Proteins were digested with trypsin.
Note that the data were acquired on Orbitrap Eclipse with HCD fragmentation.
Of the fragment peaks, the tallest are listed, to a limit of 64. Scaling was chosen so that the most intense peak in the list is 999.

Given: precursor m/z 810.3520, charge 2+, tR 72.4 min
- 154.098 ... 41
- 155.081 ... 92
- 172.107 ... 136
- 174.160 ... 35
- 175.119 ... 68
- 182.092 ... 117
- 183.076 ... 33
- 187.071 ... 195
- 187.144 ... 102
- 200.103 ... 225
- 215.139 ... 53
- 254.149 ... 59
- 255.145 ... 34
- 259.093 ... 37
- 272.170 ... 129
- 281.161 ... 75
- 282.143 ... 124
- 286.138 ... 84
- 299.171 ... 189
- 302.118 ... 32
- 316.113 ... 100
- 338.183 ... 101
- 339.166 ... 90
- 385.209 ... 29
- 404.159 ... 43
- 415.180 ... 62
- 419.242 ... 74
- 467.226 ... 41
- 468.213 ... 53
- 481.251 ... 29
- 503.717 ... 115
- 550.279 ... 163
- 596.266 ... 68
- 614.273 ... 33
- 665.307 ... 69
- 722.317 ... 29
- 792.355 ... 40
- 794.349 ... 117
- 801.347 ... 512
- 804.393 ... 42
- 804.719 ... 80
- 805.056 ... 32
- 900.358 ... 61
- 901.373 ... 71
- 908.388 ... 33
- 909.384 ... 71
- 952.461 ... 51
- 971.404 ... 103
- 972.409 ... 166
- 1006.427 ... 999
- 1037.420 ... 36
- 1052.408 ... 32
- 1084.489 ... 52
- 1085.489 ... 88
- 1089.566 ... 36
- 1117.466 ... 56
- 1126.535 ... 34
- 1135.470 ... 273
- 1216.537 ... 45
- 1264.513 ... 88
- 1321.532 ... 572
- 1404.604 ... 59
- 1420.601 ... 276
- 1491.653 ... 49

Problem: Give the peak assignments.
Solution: 175.119 y(1), 272.170 y(2), 419.242 y(3), 550.279 y(4), 665.307 y(5), 794.349 y(6), 1006.427 y(8), 503.717 y(8)++, 1135.470 y(9), 1264.513 y(10), 1321.532 y(11), 1420.601 y(12), 200.103 b(2), 299.171 b(3), 614.273 b(6), 255.145 y(2)-NH3, 1117.466 y(9)-H2O, 182.092 b(2)-H2O, 183.076 b(2)-NH3, 281.161 b(3)-H2O, 282.143 b(3)-NH3, 338.183 b(4)-H2O, 339.166 b(4)-NH3, 467.226 b(5)-H2O, 468.213 b(5)-NH3, 596.266 b(6)-H2O, 1052.408 b(10)-H2O, 172.107 a(2), 801.347 precursor-H2O++, 187.071 int. GE, 259.093 int. EE, 286.138 int. VGE, 316.113 int. GEE, 415.180 int. VGEE

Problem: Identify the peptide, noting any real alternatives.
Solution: QAVGEEPDEDMFPR 0.99

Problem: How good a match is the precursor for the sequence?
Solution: Against the calculated m/z of 810.3539, the error is -2.4 ppm.

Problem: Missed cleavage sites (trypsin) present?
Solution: Count: 0.

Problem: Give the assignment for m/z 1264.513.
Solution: The peak at m/z 1264.513 belongs to y(10), i.e. the last 10 residues (EEPDEDMFPR), charge 1+.

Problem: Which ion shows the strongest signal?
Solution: The peak at m/z 1006.427 is y(8): the last 8 residues (PDEDMFPR), charge 1+.